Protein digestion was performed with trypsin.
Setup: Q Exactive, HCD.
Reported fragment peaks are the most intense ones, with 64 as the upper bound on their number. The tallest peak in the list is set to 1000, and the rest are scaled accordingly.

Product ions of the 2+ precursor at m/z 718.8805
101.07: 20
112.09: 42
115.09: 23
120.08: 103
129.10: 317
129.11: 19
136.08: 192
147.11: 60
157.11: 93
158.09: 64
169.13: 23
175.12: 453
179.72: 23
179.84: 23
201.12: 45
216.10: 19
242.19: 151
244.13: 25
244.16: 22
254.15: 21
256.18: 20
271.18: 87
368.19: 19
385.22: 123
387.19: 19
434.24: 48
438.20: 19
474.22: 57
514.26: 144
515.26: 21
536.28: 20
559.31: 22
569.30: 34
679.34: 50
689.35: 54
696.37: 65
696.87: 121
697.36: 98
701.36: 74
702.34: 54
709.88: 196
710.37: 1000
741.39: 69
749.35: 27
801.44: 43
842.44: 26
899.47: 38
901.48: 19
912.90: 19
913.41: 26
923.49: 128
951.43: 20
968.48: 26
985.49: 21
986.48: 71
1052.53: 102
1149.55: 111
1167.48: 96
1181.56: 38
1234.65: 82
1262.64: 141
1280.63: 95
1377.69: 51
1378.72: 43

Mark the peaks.
101.07 (Q immonium) | 112.09 (R-NH3 immonium) | 129.11 (a1+) | 136.08 (Y immonium) | 157.11 (y1-H2O+) | 158.09 (y1-NH3+) | 175.12 (y1+) | 201.12 (internal VT) | 256.18 (b2+) | 271.18 (y2-NH3+) | 368.19 (b3-NH3+) | 385.22 (b3+) | 434.24 (y3-NH3+) | 514.26 (b4+) | 679.34 (y6-NH3+) | 696.37 (y6+) | 709.88 (parent-H2O++) | 710.37 (parent-NH3++) | 741.39 (b6+) | 842.44 (b7+) | 899.47 (b8+) | 923.49 (y8+) | 968.48 (b9-H2O+) | 986.48 (b9+) | 1052.53 (y9+) | 1149.55 (b10+) | 1181.56 (y10+) | 1234.65 (a11+) | 1262.64 (b11+) | 1280.63 (y11+)

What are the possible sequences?
RVEEQVTGSYLR [confident, 99%]

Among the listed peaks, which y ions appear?
y1, y6, y8, y9, y10 and y11.

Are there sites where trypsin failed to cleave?
The peptide has 1, after R1.

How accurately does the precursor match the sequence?
That is an error of +3.1 ppm, since the calculated m/z is 718.8782.

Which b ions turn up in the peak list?
b2, b3, b4, b6, b7, b8, b9, b10 and b11.